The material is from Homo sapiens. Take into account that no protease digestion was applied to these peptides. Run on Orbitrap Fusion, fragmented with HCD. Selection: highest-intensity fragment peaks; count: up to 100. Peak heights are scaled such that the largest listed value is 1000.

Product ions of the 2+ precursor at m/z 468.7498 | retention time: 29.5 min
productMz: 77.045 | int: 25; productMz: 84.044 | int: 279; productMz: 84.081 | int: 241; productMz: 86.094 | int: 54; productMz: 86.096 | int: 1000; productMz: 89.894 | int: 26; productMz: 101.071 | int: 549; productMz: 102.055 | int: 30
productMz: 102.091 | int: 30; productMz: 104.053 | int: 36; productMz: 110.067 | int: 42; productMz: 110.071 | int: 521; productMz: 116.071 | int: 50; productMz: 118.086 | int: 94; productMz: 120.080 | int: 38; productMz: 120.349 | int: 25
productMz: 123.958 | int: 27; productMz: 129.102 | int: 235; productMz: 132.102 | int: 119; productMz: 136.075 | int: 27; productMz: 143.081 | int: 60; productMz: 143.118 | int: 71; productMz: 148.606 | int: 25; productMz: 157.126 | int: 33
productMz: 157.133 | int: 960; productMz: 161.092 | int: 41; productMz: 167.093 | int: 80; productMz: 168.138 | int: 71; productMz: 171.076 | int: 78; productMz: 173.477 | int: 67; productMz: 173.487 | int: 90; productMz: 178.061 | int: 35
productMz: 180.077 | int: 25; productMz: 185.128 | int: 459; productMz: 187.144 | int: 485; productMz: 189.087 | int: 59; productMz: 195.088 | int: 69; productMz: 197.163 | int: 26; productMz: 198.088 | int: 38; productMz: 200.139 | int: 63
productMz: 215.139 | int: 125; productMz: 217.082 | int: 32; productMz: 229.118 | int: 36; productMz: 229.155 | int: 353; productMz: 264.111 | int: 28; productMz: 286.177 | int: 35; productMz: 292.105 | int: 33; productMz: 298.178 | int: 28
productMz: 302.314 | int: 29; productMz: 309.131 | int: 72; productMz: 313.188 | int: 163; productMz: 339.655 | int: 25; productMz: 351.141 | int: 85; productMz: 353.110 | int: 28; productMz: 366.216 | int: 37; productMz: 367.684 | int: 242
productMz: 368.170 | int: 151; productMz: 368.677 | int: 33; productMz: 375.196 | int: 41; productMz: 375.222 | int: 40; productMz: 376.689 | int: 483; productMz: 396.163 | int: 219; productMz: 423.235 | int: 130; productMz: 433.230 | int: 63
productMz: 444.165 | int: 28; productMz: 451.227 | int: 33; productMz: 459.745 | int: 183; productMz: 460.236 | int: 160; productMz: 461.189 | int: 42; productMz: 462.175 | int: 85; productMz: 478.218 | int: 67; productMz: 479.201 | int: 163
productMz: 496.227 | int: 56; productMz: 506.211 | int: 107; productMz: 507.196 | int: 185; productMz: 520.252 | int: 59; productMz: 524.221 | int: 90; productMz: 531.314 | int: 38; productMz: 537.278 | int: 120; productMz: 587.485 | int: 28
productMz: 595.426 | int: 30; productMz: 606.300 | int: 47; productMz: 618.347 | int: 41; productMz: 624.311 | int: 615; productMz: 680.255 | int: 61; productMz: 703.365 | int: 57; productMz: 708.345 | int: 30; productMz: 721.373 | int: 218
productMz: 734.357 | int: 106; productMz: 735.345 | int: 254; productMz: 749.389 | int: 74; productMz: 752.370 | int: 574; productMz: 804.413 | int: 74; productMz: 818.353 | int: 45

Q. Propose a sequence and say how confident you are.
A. ALQSNGHPL
Probability correct: 0.99

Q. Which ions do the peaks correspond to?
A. {"84.044": "imm(Q-NH3)", "86.096": "imm(L/I)", "101.071": "imm(Q)", "110.071": "imm(H)", "132.102": "y1+", "157.133": "a2+", "167.093": "internal GH-CO", "185.128": "b2+", "195.088": "internal GH", "229.155": "y2+", "309.131": "internal NGH", "313.188": "b3+", "366.216": "y3+", "367.684": "y7-H2O++", "376.689": "y7++", "396.163": "internal SNGH", "423.235": "y4+", "433.230": "y8++", "459.745": "prec-H2O++", "460.236": "prec-NH3++", "520.252": "y5-NH3+", "537.278": "y5+", "606.300": "y6-H2O+", "624.311": "y6+", "708.345": "b7+", "734.357": "y7-H2O+", "735.345": "y7-NH3+", "752.370": "y7+"}

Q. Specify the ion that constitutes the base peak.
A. You are looking at imm(L/I) at m/z 86.096, which corresponds to the immonium ion of leucine or isoleucine.